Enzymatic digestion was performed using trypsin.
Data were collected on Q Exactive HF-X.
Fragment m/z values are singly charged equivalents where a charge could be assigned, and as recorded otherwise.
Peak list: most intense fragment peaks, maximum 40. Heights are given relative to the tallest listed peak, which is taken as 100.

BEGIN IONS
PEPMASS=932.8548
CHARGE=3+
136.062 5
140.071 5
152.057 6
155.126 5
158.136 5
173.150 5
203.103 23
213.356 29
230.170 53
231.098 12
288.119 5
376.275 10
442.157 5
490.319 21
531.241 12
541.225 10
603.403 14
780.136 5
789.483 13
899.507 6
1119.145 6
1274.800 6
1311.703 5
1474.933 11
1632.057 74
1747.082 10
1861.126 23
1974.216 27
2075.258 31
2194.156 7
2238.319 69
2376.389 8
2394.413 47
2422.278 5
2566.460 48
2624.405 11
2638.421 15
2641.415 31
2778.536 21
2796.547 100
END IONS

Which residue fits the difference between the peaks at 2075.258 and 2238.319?
Observed 163.061, residue mass 163.063, matched to tyrosine (Y).

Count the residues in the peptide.
Its length is 18 residues.

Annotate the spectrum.
a2 (203.103); whole tag (230.170); b2 (231.098); b3 (288.119); y1 (376.275); b5-18 (442.157); y2 (490.319); b6-18 (541.225); y3 (603.403); y4 (789.483); y6 (1274.800); y7 (1632.057); y8 (1747.082); y9 (1861.126); y10 (1974.216); y11 (2075.258); b15 (2194.156); y12 (2238.319); y14-18 (2376.389); y14 (2394.413); y16 (2566.460); prec (2796.547)

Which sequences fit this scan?
TEGDGVYTLNDK[TMT6plex]K[TMT6plex]QWINK[TMT6plex] (prob. 99%)

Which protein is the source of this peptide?
Haptoglobin (HP, P00738), residues 60 to 77 (not unique: other genes encoding it, 1).

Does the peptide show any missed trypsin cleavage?
2 (after K12 and K13).

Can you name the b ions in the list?
b2, b3 and b15.

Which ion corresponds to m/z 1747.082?
That peak, m/z 1747.082, is y8: the last 8 residues (DKKQWINK), charge 1+.